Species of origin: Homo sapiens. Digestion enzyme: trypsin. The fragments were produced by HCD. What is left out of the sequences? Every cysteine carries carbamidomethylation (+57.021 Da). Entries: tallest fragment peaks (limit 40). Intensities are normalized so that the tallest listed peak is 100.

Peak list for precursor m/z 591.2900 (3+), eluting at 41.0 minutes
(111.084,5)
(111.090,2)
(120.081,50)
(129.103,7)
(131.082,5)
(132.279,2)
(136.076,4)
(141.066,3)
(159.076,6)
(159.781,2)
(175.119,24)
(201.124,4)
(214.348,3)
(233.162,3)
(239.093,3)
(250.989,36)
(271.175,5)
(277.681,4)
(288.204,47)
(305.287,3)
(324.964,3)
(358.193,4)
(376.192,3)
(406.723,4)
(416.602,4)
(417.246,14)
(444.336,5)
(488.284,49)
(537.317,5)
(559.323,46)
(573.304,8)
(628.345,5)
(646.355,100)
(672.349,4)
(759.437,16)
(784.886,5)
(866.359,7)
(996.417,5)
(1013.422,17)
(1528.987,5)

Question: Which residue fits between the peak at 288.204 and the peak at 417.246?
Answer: Observed 129.042, residue mass 129.043, matched to glutamate (E).

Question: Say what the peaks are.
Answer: {"175.12": "y1", "288.20": "y2", "417.25": "y3", "488.28": "y4", "559.32": "y5", "646.36": "y6", "759.44": "y7", "866.36": "b8", "1013.42": "b9", "271.18": "y2-NH3", "628.35": "y6-H2O", "159.08": "b2-NH3 2+", "201.12": "int IS", "120.08": "immonium F", "136.08": "immonium Y"}

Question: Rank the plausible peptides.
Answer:
1. [Acetyl]-KYDADSSGFISAAELR (99%)

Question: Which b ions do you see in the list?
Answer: b8 and b9.